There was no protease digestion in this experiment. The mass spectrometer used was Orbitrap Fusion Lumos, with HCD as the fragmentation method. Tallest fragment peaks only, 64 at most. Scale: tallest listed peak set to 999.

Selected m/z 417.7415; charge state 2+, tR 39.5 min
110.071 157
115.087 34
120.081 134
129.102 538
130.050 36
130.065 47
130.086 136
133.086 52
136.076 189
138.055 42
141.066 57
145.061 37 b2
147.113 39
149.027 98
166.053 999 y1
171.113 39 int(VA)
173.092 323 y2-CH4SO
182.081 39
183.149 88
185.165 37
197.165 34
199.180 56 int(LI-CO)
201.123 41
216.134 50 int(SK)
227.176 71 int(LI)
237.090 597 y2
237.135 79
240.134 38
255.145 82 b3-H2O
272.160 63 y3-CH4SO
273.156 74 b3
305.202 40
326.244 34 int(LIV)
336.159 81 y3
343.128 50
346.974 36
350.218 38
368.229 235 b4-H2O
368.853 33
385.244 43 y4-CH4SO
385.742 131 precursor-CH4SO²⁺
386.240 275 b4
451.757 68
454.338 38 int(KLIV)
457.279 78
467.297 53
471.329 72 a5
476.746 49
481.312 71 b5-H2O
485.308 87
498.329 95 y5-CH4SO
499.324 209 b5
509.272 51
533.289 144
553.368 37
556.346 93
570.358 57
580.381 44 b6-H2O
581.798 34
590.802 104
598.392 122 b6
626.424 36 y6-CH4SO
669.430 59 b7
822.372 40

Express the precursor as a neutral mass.
It is 833.468 Da, since (m/z − 1.00728) × 2 gives that value.

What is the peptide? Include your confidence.
- GSKLIVAM(ox)	99%

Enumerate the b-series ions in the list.
b2, b3, b4, b5, b6 and b7.